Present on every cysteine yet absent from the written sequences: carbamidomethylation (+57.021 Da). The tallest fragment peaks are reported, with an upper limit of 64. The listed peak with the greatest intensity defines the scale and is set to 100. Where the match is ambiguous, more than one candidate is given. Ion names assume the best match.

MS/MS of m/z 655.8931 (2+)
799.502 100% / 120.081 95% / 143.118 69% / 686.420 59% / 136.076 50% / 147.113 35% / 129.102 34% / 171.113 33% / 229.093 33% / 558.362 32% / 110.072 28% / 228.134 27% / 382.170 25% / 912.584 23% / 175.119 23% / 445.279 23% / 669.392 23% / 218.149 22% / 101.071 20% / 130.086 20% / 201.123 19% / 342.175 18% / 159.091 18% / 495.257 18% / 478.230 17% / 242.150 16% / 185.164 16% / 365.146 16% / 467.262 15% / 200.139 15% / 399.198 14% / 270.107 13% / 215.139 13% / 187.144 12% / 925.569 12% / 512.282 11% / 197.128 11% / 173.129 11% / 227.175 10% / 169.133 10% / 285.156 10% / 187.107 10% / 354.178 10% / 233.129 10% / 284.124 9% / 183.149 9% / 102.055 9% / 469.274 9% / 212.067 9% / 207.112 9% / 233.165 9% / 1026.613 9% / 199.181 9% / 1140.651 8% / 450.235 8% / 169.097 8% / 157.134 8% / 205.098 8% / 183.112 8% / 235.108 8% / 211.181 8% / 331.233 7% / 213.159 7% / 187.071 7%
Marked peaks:
147.113  y1 +K
218.149  y2 +A
331.233  y3 +L
445.279  y4 +N
558.362  y5 +I
686.420  y6 +Q
799.502  y7 +I
912.584  y8 +L
171.113  b2 +GL
285.156  b3 +N
399.198  b4 +N
512.282  b5 +L
129.102  y1-H2O
130.086  y1-NH3
200.139  y2-H2O
201.123  y2-NH3
669.392  y6-NH3
382.170  b4-NH3
495.257  b5-NH3
143.118  a2
199.181  internal-LI-CO
227.175  internal-LI
228.134  internal-LN
229.093  internal-NN
242.150  internal-IQ
342.175  internal-LNN
469.274  internal-NLIQ
101.071  immonium Q
Call: GLNNLIQINLAK (confidence 99%)
Modifications: none
Precursor error: -0.1 ppm
Matched intensity: 58%
Protein's organism: Danio rerio

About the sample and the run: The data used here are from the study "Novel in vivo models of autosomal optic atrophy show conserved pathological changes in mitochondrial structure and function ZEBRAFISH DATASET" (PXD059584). The sample originates from Danio rerio. Enzyme: trypsin. The mass spectrometer used for acquisition was Q Exactive. Multiply charged fragments may be listed at their singly charged m/z, since the data were charge-deconvoluted.